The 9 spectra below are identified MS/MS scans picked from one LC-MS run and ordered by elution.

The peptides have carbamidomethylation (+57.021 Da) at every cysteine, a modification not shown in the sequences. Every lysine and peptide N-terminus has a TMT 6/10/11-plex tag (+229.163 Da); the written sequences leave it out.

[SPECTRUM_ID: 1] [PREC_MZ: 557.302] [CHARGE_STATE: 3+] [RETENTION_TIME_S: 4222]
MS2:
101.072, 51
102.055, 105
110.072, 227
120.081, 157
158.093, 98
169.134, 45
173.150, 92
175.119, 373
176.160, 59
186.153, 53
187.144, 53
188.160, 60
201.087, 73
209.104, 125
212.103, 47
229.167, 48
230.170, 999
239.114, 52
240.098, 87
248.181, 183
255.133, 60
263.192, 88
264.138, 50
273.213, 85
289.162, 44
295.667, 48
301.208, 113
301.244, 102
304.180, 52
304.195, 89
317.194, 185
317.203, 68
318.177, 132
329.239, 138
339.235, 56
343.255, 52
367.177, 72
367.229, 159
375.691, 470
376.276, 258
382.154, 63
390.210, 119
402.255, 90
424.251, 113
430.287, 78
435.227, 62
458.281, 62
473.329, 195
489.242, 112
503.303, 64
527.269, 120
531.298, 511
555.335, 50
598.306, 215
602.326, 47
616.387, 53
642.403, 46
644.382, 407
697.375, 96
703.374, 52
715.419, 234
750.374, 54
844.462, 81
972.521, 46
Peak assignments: y(1) 175.119 | y(2) 289.162 | y(3) 390.210 | y(4) 527.269 | y(4)(2+) 264.138 | y(5) 598.306 | y(6) 697.375 | b(1) 301.208 | b(2) 402.255 | b(3) 531.298 | b(4) 644.382 | b(5) 715.419 | b(6) 844.462 | b(7) 972.521 | y(1)-NH3 158.093 | y(4)-H2O(2+) 255.133 | a(1) 273.213 | a(3) 503.303 | a(4) 616.387 | imm Q 101.072 | imm E 102.055 | imm H 110.072 | whole tag 230.170
Putative peptide: ATELAEQVAHTNR at M+1 (99%)
Bond coverage: 12 of 12
Observed mass: 1668.884 Da (M+1 peak)

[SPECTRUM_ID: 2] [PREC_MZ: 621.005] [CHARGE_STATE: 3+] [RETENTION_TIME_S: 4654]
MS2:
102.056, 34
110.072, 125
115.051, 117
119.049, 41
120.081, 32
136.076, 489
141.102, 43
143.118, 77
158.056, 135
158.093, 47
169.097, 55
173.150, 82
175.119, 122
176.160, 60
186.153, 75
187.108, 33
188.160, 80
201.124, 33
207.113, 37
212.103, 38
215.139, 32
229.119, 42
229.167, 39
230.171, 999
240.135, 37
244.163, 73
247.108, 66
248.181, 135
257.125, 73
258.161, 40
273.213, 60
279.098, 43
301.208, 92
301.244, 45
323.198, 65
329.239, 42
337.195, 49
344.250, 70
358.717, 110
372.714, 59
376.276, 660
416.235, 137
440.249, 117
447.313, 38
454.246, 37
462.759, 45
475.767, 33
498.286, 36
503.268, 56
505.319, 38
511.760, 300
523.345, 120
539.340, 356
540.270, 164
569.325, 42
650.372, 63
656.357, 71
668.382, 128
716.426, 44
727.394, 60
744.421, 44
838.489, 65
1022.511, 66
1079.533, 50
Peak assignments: y(1) 376.276 | y(2) 539.340 | y(3) 668.382 | y(5) 838.489 | b(2)(2+) 258.161 | b(4)(2+) 337.195 | b(5) 744.421 | b(5)(2+) 372.714 | b(6)(2+) 454.246 | b(7) 1022.511 | b(7)(2+) 511.760 | b(8) 1079.533 | b(8)(2+) 540.270 | y(3)-H2O 650.372 | b(2)-NH3 498.286 | b(3)-NH3 569.325 | b(4)-NH3 656.357 | b(5)-NH3 727.394 | a(5) 716.426 | YD internal 279.098 | imm E 102.056 | imm Y 136.076 | whole tag 230.171
Putative peptide: REASAYDGLEYK at M+1 (99%)
Bond coverage: 9 of 11
Observed mass: 1859.993 Da (M+1 peak)

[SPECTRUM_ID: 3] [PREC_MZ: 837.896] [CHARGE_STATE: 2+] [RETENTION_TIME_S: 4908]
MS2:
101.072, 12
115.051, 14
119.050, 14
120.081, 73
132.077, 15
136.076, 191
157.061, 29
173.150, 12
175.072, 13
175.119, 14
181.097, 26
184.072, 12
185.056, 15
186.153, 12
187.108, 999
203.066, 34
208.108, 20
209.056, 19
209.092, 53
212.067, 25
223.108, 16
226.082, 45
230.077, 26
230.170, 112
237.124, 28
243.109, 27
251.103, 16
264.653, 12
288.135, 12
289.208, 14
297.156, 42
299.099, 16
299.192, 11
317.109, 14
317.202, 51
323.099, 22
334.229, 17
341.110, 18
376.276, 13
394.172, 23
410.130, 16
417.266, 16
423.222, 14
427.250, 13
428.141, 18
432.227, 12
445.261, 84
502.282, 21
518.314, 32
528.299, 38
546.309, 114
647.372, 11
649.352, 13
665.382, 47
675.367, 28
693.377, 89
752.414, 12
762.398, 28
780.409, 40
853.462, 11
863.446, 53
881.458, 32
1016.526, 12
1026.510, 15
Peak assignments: y(2) 187.108 | b(1) 317.202 | b(2) 445.261 | b(3) 546.309 | b(4) 693.377 | b(5) 780.409 | b(6) 881.458 | y(3)-H2O 297.156 | b(2)-H2O 427.250 | b(3)-H2O 528.299 | b(4)-H2O 675.367 | b(5)-H2O 762.398 | b(6)-H2O 863.446 | b(7)-H2O 1026.510 | a(1) 289.208 | a(2) 417.266 | a(3) 518.314 | a(4) 665.382 | a(5) 752.414 | a(6) 853.462 | SD-CO internal 175.072 | SD-H2O internal 185.056 | SD internal 203.066 | YS-CO internal 223.108 | DN internal 230.077 | NQ internal 243.109 | YS internal 251.103 | SDN-H2O internal 299.099 | SDN internal 317.109 | imm Q 101.072 | imm F 120.081 | imm Y 136.076 | whole tag 230.170
Putative peptide: SQTFSTYSDNQPA (99%)
Bond coverage: 7 of 12
Observed mass: 1673.777 Da
Specificity: one end was not made by the enzyme

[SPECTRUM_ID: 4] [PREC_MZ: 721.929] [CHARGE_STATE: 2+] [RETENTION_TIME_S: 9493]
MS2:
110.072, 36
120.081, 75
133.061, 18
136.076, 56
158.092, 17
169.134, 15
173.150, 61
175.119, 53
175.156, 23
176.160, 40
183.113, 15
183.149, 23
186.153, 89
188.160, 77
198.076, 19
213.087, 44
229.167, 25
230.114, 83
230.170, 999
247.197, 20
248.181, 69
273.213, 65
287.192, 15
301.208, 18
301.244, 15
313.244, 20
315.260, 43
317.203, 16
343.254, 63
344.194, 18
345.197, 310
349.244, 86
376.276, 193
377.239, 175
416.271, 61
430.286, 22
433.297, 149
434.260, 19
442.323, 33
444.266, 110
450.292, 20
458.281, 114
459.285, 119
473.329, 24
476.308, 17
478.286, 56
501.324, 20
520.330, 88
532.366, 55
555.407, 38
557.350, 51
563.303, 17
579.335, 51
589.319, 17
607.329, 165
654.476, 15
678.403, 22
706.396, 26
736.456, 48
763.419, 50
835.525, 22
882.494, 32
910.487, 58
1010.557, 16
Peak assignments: y(1) 376.276 | y(2) 433.297 | y(3) 532.366 | y(5) 736.456 | y(6) 835.525 | b(1) 377.239 | b(2) 478.286 | b(3) 607.329 | b(4) 706.396 | b(5) 763.419 | b(6) 910.487 | y(2)-NH3 416.271 | b(3)-H2O 589.319 | a(1) 349.244 | a(2) 450.292 | a(3) 579.335 | a(4) 678.403 | a(6) 882.494 | imm F 120.081 | whole tag 230.170
Putative peptide: FTEVGFVGK at M+1 (99%)
Bond coverage: 8 of 8
Protein: Uncharacterized protein (EMIHUDRAFT_456273, R1D9F1)
Observed mass: 1441.843 Da (M+1 peak)

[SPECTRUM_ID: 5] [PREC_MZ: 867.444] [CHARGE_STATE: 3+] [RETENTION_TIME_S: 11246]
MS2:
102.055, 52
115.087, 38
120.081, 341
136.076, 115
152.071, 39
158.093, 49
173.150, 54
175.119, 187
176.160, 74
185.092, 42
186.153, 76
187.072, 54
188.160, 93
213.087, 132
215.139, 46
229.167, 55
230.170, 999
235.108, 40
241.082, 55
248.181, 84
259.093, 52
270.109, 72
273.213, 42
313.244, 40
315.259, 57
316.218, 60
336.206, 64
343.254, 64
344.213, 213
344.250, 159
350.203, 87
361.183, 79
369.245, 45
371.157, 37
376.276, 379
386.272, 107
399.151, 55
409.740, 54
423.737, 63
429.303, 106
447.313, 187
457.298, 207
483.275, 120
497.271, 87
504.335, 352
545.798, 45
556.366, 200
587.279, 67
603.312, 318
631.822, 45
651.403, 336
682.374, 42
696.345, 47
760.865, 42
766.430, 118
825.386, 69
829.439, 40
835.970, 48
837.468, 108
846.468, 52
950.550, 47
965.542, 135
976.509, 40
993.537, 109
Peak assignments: y(1) 376.276 | y(2) 447.313 | y(3) 504.335 | y(4) 651.403 | y(5) 766.430 | y(6) 837.468 | y(7) 950.550 | b(1) 386.272 | b(4)(2+) 350.203 | b(5) 846.468 | b(5)(2+) 423.737 | b(6) 993.537 | b(6)(2+) 497.271 | b(7)(2+) 545.798 | b(8)(2+) 603.312 | b(9)(2+) 631.822 | b(10)(2+) 696.345 | b(11)(2+) 760.865 | b(12)(2+) 825.386 | y(2)-H2O 429.303 | b(4)-NH3 682.374 | b(5)-NH3 829.439 | b(6)-NH3 976.509 | a(6) 965.542 | PS internal 185.092 | GE internal 187.072 | PD internal 213.087 | EE-H2O internal 241.082 | EE internal 259.093 | PDG internal 270.109 | PDGE internal 399.151 | imm E 102.055 | imm F 120.081 | whole tag 230.170
Putative peptide: RPSEFFPDGEEELADFGAK at M+1 (99%)
Bond coverage: 16 of 18
Protein: Ankyrin repeat domain-containing protein (EHUX00137_LOCUS34292, A0A7S3T8U9)
Observed mass: 2599.310 Da (M+1 peak)

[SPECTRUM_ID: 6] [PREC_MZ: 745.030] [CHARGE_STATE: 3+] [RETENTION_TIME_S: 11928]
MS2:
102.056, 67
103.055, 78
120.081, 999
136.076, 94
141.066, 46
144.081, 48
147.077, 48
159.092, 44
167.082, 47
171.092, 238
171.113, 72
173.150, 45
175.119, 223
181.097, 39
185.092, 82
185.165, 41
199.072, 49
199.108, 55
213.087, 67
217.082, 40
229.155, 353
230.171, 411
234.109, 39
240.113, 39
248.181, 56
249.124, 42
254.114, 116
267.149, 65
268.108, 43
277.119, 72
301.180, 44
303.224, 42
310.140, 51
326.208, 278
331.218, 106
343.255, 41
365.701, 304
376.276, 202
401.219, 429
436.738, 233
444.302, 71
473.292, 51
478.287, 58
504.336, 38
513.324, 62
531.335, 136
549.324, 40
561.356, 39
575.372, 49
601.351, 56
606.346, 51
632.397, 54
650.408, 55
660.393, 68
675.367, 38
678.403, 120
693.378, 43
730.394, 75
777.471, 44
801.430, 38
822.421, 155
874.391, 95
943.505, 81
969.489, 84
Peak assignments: y(1) 175.119 | y(7) 874.391 | b(1) 331.218 | b(2) 478.287 | b(3) 549.324 | b(4) 606.346 | b(5) 693.378 | b(6) 822.421 | b(7) 969.489 | b(5)-H2O 675.367 | a(1) 303.224 | imm E 102.056 | imm F 120.081 | whole tag 230.171
Putative peptide: TFAGSEFFELPTEEQDR at M+1 (99%)
Bond coverage: 9 of 16
Observed mass: 2232.068 Da (M+1 peak)

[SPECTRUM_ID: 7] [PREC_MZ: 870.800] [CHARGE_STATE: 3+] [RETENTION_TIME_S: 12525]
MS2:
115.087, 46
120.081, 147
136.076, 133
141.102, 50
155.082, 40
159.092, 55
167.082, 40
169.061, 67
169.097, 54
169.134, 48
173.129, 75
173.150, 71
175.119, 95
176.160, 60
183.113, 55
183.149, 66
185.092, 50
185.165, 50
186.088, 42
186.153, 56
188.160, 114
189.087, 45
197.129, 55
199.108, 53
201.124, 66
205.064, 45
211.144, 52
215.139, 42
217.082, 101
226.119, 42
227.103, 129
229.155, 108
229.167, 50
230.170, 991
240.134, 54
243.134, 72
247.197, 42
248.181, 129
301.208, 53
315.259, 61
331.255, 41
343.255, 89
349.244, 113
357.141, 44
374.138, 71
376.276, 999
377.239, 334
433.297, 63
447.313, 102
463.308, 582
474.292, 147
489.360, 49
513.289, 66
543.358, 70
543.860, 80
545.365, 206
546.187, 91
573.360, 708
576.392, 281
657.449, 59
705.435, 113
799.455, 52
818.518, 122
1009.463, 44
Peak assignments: y(1) 376.276 | y(2) 463.308 | y(3) 576.392 | y(4) 705.435 | y(5) 818.518 | b(1) 377.239 | b(2) 474.292 | b(3) 573.360 | b(5) 799.455 | a(1) 349.244 | a(3) 545.365 | PV-CO internal 169.134 | SI-CO internal 173.129 | SI-H2O internal 183.113 | SE-CO internal 189.087 | PV internal 197.129 | PE-CO internal 199.108 | SI internal 201.124 | M(ox)G internal 205.064 | LE-CO internal 215.139 | SE internal 217.082 | PE internal 227.103 | LE internal 243.134 | PEM(ox) internal 374.138 | PEM(ox)GD internal 546.187 | imm F 120.081 | whole tag 230.170
Putative peptide: FPVPEM(ox)GDSISEGTVLELSK at M+1 (90%)
Bond coverage: 9 of 19
Observed mass: 2609.378 Da (M+1 peak)

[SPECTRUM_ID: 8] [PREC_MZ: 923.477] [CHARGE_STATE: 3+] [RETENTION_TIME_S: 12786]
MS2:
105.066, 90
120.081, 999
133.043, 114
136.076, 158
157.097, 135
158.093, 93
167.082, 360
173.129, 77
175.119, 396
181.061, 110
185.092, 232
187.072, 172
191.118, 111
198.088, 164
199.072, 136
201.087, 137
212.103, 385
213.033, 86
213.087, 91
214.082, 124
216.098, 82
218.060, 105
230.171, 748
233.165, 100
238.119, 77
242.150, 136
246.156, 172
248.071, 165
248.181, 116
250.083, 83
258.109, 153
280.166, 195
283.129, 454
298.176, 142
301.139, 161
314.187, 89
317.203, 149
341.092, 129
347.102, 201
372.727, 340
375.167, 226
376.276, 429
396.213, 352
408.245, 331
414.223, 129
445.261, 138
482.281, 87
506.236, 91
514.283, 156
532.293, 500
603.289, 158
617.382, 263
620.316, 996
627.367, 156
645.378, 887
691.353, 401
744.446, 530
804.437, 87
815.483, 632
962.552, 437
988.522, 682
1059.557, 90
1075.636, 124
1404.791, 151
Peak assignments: y(1) 175.119 | y(2) 246.156 | y(5) 620.316 | y(6) 691.353 | y(7) 804.437 | y(9) 988.522 | y(10) 1059.557 | b(1) 317.203 | b(2) 445.261 | b(3) 532.293 | b(4) 645.378 | b(5) 744.446 | b(6) 815.483 | b(7) 962.552 | b(8) 1075.636 | y(1)-NH3 158.093 | y(4)-NH3 506.236 | y(5)-NH3 603.289 | b(3)-H2O 514.283 | b(4)-H2O 627.367 | a(4) 617.382 | PS-CO internal 157.097 | PS-H2O internal 167.082 | PS internal 185.092 | GE internal 187.072 | QS-H2O internal 198.088 | EA internal 201.087 | PN internal 212.103 | QS internal 216.098 | CG internal 218.060 | LQ internal 242.150 | SC internal 248.071 | GEA internal 258.109 | PSL-H2O internal 280.166 | PSL internal 298.176 | CGE internal 347.102 | PNY internal 375.167 | imm F 120.081 | imm C(cam) 133.043 | imm Y 136.076 | whole tag 230.171
Putative peptide: SQSIVAFLQSCGEAAPSLAPNYAR at M+2 (98%)
Bond coverage: 15 of 23
Observed mass: 2767.409 Da (M+2 peak)

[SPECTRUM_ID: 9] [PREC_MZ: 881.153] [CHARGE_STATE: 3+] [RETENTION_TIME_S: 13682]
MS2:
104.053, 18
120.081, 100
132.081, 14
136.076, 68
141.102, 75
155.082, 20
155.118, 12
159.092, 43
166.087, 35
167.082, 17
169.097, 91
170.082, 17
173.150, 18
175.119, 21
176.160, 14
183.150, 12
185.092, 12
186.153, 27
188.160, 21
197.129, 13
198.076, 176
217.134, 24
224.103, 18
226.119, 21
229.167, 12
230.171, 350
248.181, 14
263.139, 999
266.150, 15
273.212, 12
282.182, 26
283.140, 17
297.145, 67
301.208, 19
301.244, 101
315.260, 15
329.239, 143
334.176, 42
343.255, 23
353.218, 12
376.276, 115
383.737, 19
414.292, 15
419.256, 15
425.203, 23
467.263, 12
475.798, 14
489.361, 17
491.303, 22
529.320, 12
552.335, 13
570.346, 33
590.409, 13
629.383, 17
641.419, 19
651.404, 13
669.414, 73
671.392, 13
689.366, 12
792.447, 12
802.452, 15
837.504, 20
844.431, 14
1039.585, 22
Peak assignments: y(1) 166.087 | y(2) 263.139 | y(3) 334.176 | b(1) 329.239 | b(4) 570.346 | b(5) 669.414 | b(7) 837.504 | b(19)(2+) 1039.585 | b(4)-H2O 552.335 | b(5)-H2O 651.404 | a(1) 301.244 | a(5) 641.419 | PA-CO internal 141.102 | PG internal 155.082 | PA internal 169.097 | VP internal 197.129 | PAL internal 282.182 | PALA internal 353.218 | PALAN internal 467.263 | imm M 104.053 | imm F 120.081 | imm Y 136.076 | whole tag 230.171
Putative peptide: VPGSVPALANVGIRPYAGEVMAPF (90%)
Bond coverage: 8 of 23
Protein: Light harvesting protein (Lhcf15_1, R1CMT6)
Observed mass: 2640.437 Da
Specificity: one end was not made by the enzyme

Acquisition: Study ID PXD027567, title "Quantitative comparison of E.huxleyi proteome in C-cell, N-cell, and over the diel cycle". Organism: Emiliania huxleyi. The digestion used trypsin. Spectra from Q Exactive HF, fragmentation method HCD.